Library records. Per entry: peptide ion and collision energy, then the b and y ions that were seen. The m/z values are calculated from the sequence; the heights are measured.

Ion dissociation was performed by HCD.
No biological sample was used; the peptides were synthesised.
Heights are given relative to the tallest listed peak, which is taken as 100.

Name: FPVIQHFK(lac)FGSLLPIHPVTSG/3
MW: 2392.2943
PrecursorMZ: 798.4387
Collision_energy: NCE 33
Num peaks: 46
163.071 9 y2
245.128 32 b2
264.119 17 y3
344.197 15 b3
361.703 5 b6²⁺
363.187 2 y4
404.222 6 y8²⁺
435.237 3 b7²⁺
457.281 6 b4
460.240 57 y5
460.764 1 y9²⁺
535.295 39 b8²⁺
585.340 6 b5
597.299 30 y6
608.829 9 b9²⁺
637.340 10 b10²⁺
680.856 13 b11²⁺
710.383 3 y7
722.398 29 b6
737.398 3 b12²⁺
793.940 2 b13²⁺
807.436 100 y8
842.466 3 b14²⁺
869.467 19 b7
904.988 4 y16²⁺
920.520 32 y9
967.538 1 b16²⁺
1025.560 5 y18²⁺
1033.604 11 y10
1065.599 3 b18²⁺
1069.583 27 b8
1075.094 6 y19²⁺
1120.636 10 y11
1123.620 5 y20²⁺
1159.638 2 b20²⁺
1177.658 27 y12
1216.651 8 b9
1273.673 6 b10
1324.726 25 y13
1360.705 11 b11
1473.789 6 b12
1524.842 8 y14
1586.873 7 b13
1671.911 4 y15
1797.010 2 b15
1808.969 2 y16

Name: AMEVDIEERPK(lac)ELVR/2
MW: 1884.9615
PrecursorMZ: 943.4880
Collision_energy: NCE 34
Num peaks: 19
175.119 57 y1
203.085 24 b2
332.127 30 b3
387.271 18 y3
431.196 7 b4
485.296 32 y7²⁺
546.223 11 b5
549.817 42 y8²⁺
614.338 5 y9²⁺
670.880 100 y10²⁺
728.394 6 y11²⁺
777.928 22 y12²⁺
813.483 38 y6
856.432 3 b14²⁺
907.969 5 y14²⁺
1073.493 12 b9
1499.705 16 b12
1612.789 7 b13
1711.857 15 b14

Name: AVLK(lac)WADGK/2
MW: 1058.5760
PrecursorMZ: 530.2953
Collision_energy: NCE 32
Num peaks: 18
147.113 23 y1
171.113 98 b2
204.134 47 y2
284.197 7 b3
319.161 25 y3
388.701 4 y6²⁺
390.198 31 y4
445.243 48 y7²⁺
457.243 2 b8²⁺
484.313 5 b4
494.777 3 y8²⁺
576.278 93 y5
670.392 4 b5
741.429 1 b6
776.394 69 y6
856.456 2 b7
889.478 100 y7
988.546 5 y8

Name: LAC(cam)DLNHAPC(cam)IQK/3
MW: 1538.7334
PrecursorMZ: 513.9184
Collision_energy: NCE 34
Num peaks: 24
147.113 62 y1
185.128 37 b2
275.171 22 y2
323.173 6 y5²⁺
345.159 4 b3
388.255 12 y3
427.221 11 y7²⁺
460.186 4 b4
484.243 8 y8²⁺
496.735 11 b9²⁺
540.785 7 y9²⁺
548.286 7 y4
598.298 15 y10²⁺
645.339 100 y5
678.313 28 y11²⁺
687.313 4 b6
713.832 33 y12²⁺
716.376 45 y6
853.435 22 y7
895.409 4 b8
967.478 14 y8
1080.562 3 y9
1152.492 9 b10
1195.589 5 y10

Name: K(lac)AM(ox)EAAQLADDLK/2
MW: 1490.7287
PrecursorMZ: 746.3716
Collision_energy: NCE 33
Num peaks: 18
147.113 100 y1
260.197 28 y2
272.160 27 b2
375.224 10 y3
419.196 27 b3
466.231 5 b8²⁺
490.251 14 y4
548.238 8 b4
561.288 29 y5
619.276 7 b5
673.319 4 b12²⁺
674.372 20 y6
802.430 11 y7
873.468 34 y8
944.505 27 y9
1073.547 32 y10
1220.583 23 y11
1291.620 10 y12